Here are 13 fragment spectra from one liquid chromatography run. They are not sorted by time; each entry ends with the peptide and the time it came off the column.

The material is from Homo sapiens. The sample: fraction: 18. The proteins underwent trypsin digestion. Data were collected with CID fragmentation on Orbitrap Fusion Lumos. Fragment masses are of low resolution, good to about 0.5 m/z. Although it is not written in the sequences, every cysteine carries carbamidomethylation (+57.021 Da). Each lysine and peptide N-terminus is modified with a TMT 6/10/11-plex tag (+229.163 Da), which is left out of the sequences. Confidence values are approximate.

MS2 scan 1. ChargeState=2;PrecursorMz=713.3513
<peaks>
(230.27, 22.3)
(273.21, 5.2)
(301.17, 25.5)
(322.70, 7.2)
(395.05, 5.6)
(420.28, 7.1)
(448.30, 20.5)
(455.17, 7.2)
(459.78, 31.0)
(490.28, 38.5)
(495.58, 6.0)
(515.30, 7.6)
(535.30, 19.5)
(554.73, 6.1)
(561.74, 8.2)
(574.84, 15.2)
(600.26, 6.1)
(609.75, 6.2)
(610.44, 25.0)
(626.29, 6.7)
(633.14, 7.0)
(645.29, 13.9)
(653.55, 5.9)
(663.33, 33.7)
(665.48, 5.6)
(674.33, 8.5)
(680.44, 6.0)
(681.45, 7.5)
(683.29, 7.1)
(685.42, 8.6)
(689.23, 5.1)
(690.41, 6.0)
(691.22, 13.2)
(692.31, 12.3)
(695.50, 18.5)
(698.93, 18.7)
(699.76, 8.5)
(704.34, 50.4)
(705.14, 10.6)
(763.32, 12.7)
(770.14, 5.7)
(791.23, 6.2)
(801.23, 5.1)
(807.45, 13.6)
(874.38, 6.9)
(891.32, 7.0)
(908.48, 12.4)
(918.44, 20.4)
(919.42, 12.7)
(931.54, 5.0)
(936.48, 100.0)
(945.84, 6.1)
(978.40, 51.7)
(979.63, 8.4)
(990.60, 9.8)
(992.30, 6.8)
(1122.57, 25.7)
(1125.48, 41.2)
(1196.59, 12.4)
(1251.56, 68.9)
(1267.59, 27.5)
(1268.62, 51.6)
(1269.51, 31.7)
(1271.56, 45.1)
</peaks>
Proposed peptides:
1) AFSQGSEWER | 99%
Ion assignments: 490.28: y3; 763.32: y6; 891.32: y7; 978.40: y8; 1125.48: y9; 301.17: b1; 448.30: b2; 535.30: b3; 663.33: b4; 807.45: b6; 936.48: b7; 1122.57: b8; 1251.56: b9; 689.23: y5-NH3; 874.38: y7-NH3; 645.29: b4-H2O; 918.44: b7-H2O; 273.21: a1; 420.28: a2; 908.48: a7; 704.34: prec-H2O++
tR = 50.9 min

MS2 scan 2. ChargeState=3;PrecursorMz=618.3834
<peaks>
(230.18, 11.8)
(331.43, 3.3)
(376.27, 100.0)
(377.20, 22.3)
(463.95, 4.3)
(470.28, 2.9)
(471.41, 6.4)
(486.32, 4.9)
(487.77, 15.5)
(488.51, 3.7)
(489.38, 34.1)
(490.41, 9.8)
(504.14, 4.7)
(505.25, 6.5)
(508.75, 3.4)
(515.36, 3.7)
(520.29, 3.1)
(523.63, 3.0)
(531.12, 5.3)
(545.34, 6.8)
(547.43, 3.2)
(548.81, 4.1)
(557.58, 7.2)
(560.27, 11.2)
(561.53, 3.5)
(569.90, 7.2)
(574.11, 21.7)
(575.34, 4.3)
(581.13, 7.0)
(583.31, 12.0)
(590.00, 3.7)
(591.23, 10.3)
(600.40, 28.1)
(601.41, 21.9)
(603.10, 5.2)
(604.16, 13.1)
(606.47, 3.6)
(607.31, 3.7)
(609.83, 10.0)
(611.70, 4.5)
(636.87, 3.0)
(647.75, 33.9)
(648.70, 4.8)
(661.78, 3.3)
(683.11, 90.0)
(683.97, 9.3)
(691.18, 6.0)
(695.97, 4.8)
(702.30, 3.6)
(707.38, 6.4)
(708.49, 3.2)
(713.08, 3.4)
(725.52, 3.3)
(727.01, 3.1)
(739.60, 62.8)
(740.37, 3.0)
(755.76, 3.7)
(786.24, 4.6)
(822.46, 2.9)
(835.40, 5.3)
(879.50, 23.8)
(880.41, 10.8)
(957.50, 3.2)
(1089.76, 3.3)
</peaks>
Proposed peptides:
1) ELFFLPLGFALK | 99%
Ion assignments: 376.27: y1; 489.38: y2; 560.27: y3; 707.38: y4; 487.77: y7++; 879.50: b5; 1089.76: b7; 545.34: b7++; 574.11: b8++; 647.75: b9++; 683.11: b10++; 739.60: b11++; 591.23: a3; 377.20: y1 isotope; 490.41: y2 isotope; 708.49: y4 isotope; 880.41: b5 isotope
tR = 164.3 min

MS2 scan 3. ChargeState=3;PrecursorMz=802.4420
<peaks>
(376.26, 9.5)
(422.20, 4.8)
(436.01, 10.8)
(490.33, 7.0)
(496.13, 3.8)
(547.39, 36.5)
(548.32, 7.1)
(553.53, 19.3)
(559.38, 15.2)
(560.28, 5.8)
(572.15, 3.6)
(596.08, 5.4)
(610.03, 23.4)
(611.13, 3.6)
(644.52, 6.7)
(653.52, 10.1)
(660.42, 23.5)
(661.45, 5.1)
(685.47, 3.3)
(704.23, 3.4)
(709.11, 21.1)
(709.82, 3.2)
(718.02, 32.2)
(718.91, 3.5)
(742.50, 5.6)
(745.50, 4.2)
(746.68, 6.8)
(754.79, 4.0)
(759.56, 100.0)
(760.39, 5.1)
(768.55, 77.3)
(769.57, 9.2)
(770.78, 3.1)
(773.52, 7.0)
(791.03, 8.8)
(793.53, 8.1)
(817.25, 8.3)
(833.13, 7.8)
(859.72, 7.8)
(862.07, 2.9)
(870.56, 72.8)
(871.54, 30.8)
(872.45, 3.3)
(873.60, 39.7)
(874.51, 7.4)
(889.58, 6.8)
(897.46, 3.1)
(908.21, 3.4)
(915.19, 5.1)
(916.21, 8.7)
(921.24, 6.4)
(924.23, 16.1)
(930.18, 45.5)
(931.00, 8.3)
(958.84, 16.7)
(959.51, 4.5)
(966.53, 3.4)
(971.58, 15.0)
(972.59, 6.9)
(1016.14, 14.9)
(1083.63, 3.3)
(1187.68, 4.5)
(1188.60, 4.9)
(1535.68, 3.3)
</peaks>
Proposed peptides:
1) TLDFHFDISETPIIGNK | 99%
Ion assignments: 376.26: y1; 490.33: y2; 547.39: y3; 660.42: y4; 773.52: y5; 870.56: y6; 436.01: y6++; 971.58: y7; 1187.68: y9; 924.23: y14++; 559.38: b3; 422.20: b5++; 553.53: b7++; 610.03: b8++; 653.52: b9++; 718.02: b10++; 1535.68: b11; 768.55: b11++; 817.25: b12++; 873.60: b13++; 930.18: b14++; 958.84: b15++; 1083.63: y8-NH3; 759.56: b11-H2O++; 548.32: y3 isotope; 560.28: b3 isotope; 661.45: y4 isotope; 871.54: y6 isotope
tR = 130.0 min

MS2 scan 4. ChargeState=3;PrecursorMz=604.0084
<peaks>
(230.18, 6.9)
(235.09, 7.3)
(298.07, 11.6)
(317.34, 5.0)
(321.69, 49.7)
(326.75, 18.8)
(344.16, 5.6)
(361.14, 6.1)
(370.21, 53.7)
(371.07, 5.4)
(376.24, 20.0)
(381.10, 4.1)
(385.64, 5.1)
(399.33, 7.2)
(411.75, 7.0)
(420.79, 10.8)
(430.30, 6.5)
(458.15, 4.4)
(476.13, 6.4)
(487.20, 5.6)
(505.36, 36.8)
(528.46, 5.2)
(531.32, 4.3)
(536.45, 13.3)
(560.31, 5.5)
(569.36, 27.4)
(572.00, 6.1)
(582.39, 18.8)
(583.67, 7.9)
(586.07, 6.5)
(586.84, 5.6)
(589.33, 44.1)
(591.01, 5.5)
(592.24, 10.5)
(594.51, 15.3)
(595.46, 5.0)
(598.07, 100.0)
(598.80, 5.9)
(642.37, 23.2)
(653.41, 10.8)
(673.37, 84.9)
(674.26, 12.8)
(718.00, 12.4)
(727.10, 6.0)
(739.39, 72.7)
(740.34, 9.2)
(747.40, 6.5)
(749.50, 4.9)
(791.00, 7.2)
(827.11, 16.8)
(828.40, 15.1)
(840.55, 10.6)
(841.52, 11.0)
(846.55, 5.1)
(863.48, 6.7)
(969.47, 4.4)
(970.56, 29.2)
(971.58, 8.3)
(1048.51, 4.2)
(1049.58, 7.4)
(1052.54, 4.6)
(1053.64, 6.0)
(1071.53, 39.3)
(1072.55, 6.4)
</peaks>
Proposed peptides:
1) SITAAPAETPHEK | 99%
Ion assignments: 376.24: y1; 505.36: y2; 642.37: y3; 321.69: y3++; 739.39: y4; 370.21: y4++; 840.55: y5; 420.79: y5++; 969.47: y6; 569.36: y8++; 747.40: y12++; 317.34: b1; 430.30: b2; 531.32: b3; 673.37: b5; 841.52: b7; 970.56: b8; 1071.53: b9; 536.45: b9++; 653.41: b11++; 718.00: b12++; 598.07: prec-H2O+++; 674.26: b5 isotope; 740.34: y4 isotope; 971.58: b8 isotope; 1072.55: b9 isotope
tR = 42.2 min

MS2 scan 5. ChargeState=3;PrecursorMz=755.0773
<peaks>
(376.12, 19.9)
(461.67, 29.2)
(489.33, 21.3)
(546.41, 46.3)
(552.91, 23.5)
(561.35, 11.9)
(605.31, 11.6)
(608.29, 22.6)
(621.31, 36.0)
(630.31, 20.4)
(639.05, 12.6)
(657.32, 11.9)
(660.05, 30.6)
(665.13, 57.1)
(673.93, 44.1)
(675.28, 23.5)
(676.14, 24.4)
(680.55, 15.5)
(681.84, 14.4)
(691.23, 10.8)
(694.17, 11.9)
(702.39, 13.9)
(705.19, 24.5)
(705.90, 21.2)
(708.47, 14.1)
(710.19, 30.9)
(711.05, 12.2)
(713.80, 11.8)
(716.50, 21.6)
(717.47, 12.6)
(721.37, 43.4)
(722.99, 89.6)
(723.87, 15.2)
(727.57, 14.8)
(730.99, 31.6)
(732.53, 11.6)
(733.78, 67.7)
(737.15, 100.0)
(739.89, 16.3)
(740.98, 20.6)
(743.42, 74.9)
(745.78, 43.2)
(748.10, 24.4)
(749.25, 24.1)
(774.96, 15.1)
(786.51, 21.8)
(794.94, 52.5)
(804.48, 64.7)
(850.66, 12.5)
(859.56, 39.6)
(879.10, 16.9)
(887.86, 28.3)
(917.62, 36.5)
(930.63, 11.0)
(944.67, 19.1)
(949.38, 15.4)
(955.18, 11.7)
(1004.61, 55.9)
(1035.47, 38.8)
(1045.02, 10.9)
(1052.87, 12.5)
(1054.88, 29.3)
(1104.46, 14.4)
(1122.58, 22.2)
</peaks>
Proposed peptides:
1) HNNQQALSHSIEEGLK | 99%
Ion assignments: 489.33: y2; 546.41: y3; 804.48: y5; 917.62: y6; 1004.61: y7; 1035.47: b7; 1122.58: b8; 673.93: b10++; 794.94: b12++; 859.56: b13++; 887.86: b14++; 944.67: b15++; 552.91: b8-H2O++; 621.31: b9-H2O++; 721.37: b11-H2O++; 879.10: b14-H2O++; 630.31: b9++ or b15+++; 786.51: y5-H2O or b12-NH3++
tR = 50.2 min

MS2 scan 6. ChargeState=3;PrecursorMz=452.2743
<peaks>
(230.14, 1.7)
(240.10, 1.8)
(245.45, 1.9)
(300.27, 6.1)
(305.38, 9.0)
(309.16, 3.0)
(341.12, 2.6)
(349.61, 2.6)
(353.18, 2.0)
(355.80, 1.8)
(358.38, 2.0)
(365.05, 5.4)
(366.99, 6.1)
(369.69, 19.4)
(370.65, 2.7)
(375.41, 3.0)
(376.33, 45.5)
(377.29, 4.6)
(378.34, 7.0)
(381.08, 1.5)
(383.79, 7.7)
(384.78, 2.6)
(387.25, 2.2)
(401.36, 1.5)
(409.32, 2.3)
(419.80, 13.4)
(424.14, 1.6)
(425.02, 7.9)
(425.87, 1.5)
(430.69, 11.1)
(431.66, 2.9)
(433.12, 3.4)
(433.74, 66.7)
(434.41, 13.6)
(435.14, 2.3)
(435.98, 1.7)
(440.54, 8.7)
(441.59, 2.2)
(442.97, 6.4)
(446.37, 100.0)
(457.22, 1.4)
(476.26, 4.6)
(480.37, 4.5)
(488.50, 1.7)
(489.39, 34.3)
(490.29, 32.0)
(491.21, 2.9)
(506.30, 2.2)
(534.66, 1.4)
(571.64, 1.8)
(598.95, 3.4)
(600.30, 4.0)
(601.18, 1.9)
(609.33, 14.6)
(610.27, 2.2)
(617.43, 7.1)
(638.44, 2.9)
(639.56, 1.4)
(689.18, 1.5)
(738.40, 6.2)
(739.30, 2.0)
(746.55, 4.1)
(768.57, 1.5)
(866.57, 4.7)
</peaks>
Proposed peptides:
1) HLEEQLK | 99%
Ion assignments: 376.33: y1; 489.39: y2; 617.43: y3; 746.55: y4; 480.37: b2; 609.33: b3; 305.38: b3++; 738.40: b4; 369.69: b4++; 866.57: b5; 433.74: b5++; 446.37: prec-H2O+++; 377.29: y1 isotope; 610.27: b3 isotope; 739.30: b4 isotope
tR = 41.4 min

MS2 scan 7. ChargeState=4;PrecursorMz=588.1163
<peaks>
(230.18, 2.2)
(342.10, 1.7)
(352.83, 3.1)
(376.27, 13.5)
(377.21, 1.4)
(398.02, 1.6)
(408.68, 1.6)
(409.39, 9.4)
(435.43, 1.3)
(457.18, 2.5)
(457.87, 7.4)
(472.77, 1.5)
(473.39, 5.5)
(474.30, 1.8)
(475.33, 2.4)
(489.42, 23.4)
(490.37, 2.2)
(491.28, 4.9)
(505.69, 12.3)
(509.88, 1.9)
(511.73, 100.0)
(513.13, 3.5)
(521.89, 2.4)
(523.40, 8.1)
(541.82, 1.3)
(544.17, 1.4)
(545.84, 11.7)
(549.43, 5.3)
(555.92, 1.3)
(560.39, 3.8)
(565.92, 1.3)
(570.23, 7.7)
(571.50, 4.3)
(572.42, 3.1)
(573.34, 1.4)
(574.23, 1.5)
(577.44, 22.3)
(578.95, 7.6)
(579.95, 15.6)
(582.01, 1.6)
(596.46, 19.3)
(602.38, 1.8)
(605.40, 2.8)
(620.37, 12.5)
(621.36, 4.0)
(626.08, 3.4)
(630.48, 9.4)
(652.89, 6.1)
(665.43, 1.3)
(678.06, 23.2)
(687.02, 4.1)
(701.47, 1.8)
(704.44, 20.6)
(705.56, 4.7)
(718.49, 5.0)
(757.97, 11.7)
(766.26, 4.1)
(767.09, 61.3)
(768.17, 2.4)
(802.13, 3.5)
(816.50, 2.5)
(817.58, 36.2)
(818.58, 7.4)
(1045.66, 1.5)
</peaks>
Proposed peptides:
1) VIYVLPMLTIKEDK | 99%
Ion assignments: 376.27: y1; 491.28: y2; 620.37: y3; 489.42: y4++; 545.84: y5++; 596.46: y6++; 652.89: y7++; 718.49: y8++; 767.09: y9++; 511.73: y9+++; 605.40: b3; 704.44: b4; 817.58: b5; 409.39: b5++; 1045.66: b7; 523.40: b7++; 579.95: b8++; 630.48: b9++; 687.02: b10++; 757.97: y9-H2O++; 678.06: b10-H2O++; 577.44: a3; 377.21: y1 isotope; 705.56: b4 isotope; 818.58: b5 isotope
tR = 143.1 min

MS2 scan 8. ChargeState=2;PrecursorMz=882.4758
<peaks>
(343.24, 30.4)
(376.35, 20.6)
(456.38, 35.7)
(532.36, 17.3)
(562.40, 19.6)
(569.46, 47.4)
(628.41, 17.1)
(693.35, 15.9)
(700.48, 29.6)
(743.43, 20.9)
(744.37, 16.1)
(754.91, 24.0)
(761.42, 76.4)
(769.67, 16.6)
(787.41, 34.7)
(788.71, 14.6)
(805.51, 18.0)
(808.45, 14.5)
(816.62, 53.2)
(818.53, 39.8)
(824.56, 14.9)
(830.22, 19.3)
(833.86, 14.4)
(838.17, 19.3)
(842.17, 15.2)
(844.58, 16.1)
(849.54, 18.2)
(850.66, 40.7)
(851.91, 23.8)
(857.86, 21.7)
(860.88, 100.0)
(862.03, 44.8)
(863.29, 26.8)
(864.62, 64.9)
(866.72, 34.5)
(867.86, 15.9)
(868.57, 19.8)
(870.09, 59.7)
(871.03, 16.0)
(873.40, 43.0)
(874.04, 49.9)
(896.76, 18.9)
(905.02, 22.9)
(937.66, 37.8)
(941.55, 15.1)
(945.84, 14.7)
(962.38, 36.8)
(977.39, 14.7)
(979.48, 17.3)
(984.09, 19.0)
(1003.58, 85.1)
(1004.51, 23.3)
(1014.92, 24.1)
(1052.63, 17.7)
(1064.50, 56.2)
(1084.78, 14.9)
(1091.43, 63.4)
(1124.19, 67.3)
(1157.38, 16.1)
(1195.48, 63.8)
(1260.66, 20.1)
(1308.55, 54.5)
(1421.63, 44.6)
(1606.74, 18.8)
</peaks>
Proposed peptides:
1) LLLMSTDQEELSR | 99%
Ion assignments: 761.42: y6; 977.39: y8; 1064.50: y9; 1195.48: y10; 1308.55: y11; 1421.63: y12; 343.24: b1; 456.38: b2; 569.46: b3; 700.48: b4; 787.41: b5; 1003.58: b7; 1260.66: b9; 743.43: y6-H2O; 873.40: prec-H2O++; 1004.51: b7 isotope
tR = 98.6 min

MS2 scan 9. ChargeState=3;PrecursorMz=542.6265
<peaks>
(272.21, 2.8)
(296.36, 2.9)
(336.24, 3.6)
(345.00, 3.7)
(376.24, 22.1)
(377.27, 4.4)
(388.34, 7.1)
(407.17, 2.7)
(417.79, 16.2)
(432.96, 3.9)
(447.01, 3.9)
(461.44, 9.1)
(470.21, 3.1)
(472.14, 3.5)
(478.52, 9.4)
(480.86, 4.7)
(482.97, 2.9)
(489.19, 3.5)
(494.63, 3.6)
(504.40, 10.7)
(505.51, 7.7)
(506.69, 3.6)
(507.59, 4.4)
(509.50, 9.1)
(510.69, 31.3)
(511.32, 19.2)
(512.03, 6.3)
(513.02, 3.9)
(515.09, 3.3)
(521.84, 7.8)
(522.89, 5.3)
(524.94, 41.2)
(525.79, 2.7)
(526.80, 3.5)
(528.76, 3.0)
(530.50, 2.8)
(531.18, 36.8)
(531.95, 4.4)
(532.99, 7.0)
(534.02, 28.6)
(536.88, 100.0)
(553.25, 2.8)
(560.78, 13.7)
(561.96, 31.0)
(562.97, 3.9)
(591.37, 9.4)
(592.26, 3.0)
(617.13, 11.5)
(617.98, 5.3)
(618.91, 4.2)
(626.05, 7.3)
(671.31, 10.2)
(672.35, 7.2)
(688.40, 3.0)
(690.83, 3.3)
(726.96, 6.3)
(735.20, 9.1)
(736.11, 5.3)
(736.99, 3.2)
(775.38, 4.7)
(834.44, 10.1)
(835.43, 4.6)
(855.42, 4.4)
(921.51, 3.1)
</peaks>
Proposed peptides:
1) QNAQYSNSQK | 99%
Ion assignments: 376.24: y1; 504.40: y2; 591.37: y3; 478.52: y6++; 671.31: b4; 834.44: b5; 417.79: b5++; 921.51: b6; 461.44: b6++; 561.96: b8++; 688.40: y4-NH3; 509.50: b7-H2O++; 536.88: prec-H2O+++; 377.27: y1 isotope; 592.26: y3 isotope; 835.43: b5 isotope
tR = 21.2 min

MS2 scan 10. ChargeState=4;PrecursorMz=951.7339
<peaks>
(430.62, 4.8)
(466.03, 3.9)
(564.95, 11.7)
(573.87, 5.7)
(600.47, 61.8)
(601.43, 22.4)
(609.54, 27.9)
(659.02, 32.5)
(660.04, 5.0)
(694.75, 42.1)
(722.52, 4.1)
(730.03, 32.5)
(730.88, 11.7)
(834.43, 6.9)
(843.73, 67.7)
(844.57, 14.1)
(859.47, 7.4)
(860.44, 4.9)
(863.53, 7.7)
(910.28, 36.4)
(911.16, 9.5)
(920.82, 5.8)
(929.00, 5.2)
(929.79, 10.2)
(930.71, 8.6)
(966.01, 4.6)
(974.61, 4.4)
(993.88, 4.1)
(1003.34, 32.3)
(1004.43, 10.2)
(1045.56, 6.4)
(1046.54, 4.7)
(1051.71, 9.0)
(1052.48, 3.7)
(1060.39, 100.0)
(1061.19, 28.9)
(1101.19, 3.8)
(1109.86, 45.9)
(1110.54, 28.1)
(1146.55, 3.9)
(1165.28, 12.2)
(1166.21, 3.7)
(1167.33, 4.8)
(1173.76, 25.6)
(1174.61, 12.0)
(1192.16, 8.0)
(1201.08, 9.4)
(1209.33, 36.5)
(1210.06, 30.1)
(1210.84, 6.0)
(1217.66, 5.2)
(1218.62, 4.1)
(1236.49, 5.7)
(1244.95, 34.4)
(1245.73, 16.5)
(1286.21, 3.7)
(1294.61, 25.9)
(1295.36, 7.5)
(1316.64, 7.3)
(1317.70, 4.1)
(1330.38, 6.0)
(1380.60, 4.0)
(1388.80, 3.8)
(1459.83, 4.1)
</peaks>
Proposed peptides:
1) QISSTLADTAVAAQVNGEPYDLERPLETDSDLR | 99%
Ion assignments: 722.52: y12++; 910.28: y15++; 974.61: y16++; 1003.34: y17++; 1060.39: y18++; 1109.86: y19++; 1173.76: y20++; 1209.33: y21++; 1244.95: y22++; 1294.61: y23++; 859.47: b6; 1146.55: b9; 1217.66: b10; 609.54: b10++; 1316.64: b11; 659.02: b11++; 730.03: b13++; 843.73: b15++; 929.00: b17++; 860.44: b6 isotope; 1218.62: b10 isotope; 1317.70: b11 isotope
tR = 112.9 min

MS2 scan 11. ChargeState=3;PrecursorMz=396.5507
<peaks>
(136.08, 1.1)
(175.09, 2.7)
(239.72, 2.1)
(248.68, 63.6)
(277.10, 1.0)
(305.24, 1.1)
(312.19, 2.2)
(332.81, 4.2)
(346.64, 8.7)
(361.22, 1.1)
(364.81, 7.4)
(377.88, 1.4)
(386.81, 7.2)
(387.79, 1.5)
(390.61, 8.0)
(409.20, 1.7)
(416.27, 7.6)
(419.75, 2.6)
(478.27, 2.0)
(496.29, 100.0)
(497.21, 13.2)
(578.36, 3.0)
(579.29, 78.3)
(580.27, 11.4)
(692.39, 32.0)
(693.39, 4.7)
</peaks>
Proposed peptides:
1) ADYIPSHR | 99%
Ion assignments: 175.09: y1; 312.19: y2; 496.29: y4; 248.68: y4++; 416.27: b2; 579.29: b3; 692.39: b4; 346.64: b4++; 478.27: y4-H2O; 239.72: y4-H2O++; 390.61: prec-H2O+++; 136.08: imm(Y); 497.21: y4 isotope; 580.27: b3 isotope; 693.39: b4 isotope
tR = 31.0 min

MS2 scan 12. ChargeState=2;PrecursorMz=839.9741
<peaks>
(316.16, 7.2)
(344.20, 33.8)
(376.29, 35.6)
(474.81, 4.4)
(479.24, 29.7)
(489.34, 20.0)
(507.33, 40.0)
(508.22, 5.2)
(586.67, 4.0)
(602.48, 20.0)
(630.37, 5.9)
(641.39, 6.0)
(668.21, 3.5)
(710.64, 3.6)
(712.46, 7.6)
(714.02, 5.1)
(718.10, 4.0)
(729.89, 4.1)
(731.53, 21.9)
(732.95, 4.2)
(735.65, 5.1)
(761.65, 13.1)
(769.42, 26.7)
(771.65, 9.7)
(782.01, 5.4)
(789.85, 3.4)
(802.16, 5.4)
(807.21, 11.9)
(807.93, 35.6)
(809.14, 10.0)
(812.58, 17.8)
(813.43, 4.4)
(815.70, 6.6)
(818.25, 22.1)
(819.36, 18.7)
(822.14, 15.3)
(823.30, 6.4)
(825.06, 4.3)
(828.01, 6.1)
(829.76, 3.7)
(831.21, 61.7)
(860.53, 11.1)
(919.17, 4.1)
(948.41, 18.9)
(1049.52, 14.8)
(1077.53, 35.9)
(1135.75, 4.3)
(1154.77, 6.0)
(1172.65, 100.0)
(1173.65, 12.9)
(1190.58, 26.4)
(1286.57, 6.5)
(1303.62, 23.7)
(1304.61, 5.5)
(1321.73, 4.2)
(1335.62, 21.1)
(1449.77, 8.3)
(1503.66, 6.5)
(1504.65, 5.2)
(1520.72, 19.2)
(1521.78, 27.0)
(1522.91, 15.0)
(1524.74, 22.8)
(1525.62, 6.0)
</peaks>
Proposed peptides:
1) NYPSQEELIK | 99%
Ion assignments: 376.29: y1; 489.34: y2; 602.48: y3; 731.53: y4; 860.53: y5; 1172.65: y8; 1335.62: y9; 344.20: b1; 507.33: b2; 948.41: b6; 1077.53: b7; 1190.58: b8; 1303.62: b9; 1154.77: y8-H2O; 1286.57: b9-NH3; 316.16: a1; 479.24: a2; 1049.52: a7; 831.21: prec-H2O++; 508.22: b2 isotope; 1173.65: y8 isotope; 1304.61: b9 isotope
tR = 67.0 min

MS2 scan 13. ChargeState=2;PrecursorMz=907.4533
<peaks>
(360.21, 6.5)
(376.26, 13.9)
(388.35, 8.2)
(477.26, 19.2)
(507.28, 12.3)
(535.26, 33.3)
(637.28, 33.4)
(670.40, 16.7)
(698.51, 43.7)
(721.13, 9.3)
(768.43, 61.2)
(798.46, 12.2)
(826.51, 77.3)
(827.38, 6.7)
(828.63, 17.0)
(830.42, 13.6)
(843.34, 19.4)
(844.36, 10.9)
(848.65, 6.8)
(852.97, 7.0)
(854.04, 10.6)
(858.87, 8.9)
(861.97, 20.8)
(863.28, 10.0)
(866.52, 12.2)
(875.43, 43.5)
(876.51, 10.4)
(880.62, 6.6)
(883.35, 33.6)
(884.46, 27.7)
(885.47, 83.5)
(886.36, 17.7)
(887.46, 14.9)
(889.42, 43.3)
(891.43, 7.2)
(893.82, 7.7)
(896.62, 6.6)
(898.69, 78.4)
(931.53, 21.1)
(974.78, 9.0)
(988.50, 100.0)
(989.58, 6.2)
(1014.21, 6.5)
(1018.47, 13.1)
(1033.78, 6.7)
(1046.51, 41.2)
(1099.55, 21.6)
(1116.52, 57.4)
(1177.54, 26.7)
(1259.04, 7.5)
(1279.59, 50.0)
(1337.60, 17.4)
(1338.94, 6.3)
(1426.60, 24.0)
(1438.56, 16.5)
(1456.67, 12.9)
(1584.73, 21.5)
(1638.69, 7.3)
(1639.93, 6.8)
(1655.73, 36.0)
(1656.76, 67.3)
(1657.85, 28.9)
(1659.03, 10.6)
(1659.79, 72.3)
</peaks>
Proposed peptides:
1) GTFYQGYMCTK | 99%
Ion assignments: 376.26: y1; 477.26: y2; 637.28: y3; 768.43: y4; 931.53: y5; 988.50: y6; 1116.52: y7; 1279.59: y8; 1426.60: y9; 388.35: b2; 535.26: b3; 698.51: b4; 826.51: b5; 883.35: b6; 1046.51: b7; 1177.54: b8; 1337.60: b9; 1438.56: b10; 1099.55: y7-NH3; 866.52: b6-NH3; 360.21: a2; 507.28: a3; 670.40: a4; 798.46: a5; 1018.47: a7; 898.69: prec-H2O++; 827.38: b5 isotope; 989.58: y6 isotope
tR = 75.5 min